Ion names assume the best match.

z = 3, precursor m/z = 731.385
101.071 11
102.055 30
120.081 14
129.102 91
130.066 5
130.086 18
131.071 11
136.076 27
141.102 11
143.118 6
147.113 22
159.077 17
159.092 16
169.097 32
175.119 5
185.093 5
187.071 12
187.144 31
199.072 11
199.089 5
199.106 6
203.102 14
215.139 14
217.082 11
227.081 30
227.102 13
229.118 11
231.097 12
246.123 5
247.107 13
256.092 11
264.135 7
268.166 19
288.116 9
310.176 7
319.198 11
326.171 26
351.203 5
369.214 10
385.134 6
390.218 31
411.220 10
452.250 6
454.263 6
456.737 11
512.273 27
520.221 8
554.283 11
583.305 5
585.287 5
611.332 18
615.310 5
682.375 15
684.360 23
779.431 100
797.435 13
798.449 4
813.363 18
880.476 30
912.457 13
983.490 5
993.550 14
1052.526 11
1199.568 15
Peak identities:
ion	m/z
y1	147.113
y2	310.176
y3	411.220
y4	512.273
y5	611.332
y6	682.375
y7	779.431
y7²⁺	390.218
y8	880.476
y9	993.550
b2	231.097
b5	585.287
b6	684.360
b7	797.435
b8	912.457
b8²⁺	456.737
b9	983.490
b11	1199.568
y1-H2O	129.102
y1-NH3	130.086
b10-H2O	1052.526
a2	203.102
int PA-CO	141.102
int AS	159.077
int PA	169.097
int DA	187.071
int LT-CO	187.144
int SE-H2O	199.072
int TP	199.106
int LT	215.139
int SE	217.082
int PE	227.102
int EV	229.118
int PAV	268.166
int ASE	288.116
int PEV	326.171
int TPAV	369.214
int KPEV	454.263
int PEVID	554.283
Imm-E	102.055
Imm-Y	136.076
What it could be:
#1 TEKPEVIDASELTPAVTTYK: firm
Modifications: none
Elemental formula: C97H158N22O35
Calculated mass: 2191.1260 Da
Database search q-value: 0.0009
Source protein: Immunoglobulin G-binding protein G (spg, P06654)
Protein positions: 281-300
Species: Streptococcus sp.
Neutral mass: 2191.133 Da

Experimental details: Material from Homo sapiens was analysed. Experimental condition: clinical group: acute myeloid leukemia; treatment: IgG isotype control pull-down; extract: RIME immunoprecipitate. Protease for the digest: trypsin. The instrument in this experiment was Q Exactive; ions were fragmented by HCD.